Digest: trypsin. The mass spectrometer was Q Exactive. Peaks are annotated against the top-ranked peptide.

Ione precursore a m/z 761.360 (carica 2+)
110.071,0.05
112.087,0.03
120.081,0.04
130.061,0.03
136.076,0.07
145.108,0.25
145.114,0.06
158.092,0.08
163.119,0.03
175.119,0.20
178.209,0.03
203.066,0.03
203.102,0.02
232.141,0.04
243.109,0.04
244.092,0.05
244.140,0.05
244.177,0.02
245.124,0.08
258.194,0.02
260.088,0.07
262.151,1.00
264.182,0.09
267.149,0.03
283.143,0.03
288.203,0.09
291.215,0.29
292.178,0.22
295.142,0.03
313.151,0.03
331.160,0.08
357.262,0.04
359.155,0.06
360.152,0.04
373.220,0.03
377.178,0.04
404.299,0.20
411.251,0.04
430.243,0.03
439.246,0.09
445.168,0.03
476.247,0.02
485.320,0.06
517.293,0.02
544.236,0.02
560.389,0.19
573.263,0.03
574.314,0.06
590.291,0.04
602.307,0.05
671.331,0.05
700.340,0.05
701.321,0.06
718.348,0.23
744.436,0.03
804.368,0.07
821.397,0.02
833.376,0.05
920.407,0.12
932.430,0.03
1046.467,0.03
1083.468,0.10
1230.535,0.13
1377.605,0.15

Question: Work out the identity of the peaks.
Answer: 175.119 = y1 +R, 262.151 = y2 +S, 377.178 = y3 +D, 476.247 = y4 +V, 590.291 = y5 +N, 718.348 = y6 +Q, 833.376 = y7 +D, 920.407 = y8 +S, 1083.468 = y9 +Y, 1230.535 = y10 +F, 292.178 = b1 +[iTRAQ4plex]-F, 439.246 = b2 +F, 602.307 = b3 +Y, 804.368 = b5 +SD, 932.430 = b6 +Q, 1046.467 = b7 +N, 158.092 = y1-NH3, 244.140 = y2-H2O, 245.124 = y2-NH3, 360.152 = y3-NH3, 573.263 = y5-NH3, 700.340 = y6-H2O, 701.321 = y6-NH3, 671.331 = b4-H2O, 264.182 = a1, 411.251 = a2, 574.314 = a3, 203.066 = internal SD, 243.109 = internal QN, 244.092 = internal DQ, 445.168 = internal SDQN, 112.087 = imm(R-NH3), 120.081 = imm(F), 136.076 = imm(Y), 145.108 = cleaved tag

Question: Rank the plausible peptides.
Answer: [iTRAQ4plex]-FFYSDQNVDSR
Conf.: 99%

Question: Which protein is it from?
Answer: Talin-1 (Tln1, P26039), residues 197 to 207 (shared; other genes: 1).

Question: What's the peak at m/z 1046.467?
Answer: What appears at m/z 1046.467 is b7, namely the first 7 residues (FFYSDQN), charge 1+.

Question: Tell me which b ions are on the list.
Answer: b1, b2, b3, b5, b6 and b7.

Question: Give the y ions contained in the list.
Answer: y1, y2, y3, y4, y5, y6, y7, y8, y9 and y10.